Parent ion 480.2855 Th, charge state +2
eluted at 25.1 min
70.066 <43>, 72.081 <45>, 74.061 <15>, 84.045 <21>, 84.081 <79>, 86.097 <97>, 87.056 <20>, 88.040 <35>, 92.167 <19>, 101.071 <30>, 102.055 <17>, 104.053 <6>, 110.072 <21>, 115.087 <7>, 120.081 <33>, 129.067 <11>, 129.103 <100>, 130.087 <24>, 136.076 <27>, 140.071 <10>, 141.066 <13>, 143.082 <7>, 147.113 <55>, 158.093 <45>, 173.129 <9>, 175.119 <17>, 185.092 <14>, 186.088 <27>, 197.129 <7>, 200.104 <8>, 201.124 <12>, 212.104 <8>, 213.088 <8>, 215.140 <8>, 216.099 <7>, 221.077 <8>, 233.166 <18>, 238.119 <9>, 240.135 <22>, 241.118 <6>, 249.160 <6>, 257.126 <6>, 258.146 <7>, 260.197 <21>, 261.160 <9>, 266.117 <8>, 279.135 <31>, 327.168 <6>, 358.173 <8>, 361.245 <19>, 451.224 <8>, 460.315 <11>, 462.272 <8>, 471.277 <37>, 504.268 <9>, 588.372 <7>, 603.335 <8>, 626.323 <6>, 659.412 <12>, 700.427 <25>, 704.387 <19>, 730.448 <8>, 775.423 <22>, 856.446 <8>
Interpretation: QTAAQVTLK, 99%
Modified residues: none
Chemical formula: C41H74N12O14
Calculated monoisotopic mass: 958.5447 Da
Precursor error: +12.2 ppm
Species: Mus musculus
Stretches of unproven order: Q1-T2
Fragment annotation: 72.08 = imm. V, 74.06 = imm. T, 84.05 = imm. Q-NH3, 84.08 = imm. K-NH3, 86.10 = imm. L/I, 101.07 = a(1)+, 129.10 = y(1)-H2O+, 130.09 = y(1)-NH3+, 147.11 = y(1)+, 212.10 = b(2)-H2O+, 213.09 = b(2)-NH3+, 260.20 = y(2)+, 361.25 = y(3)+, 460.32 = y(4)+, 471.28 = precursor-H2O++, 588.37 = y(5)+, 659.41 = y(6)+, 730.45 = y(7)+

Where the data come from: Derived from Mus musculus. The sample: material: brain tryptic digest; dose: 100 ng peptide injected. Digest: trypsin. The spectra come from Q Exactive, and fragmentation was by HCD.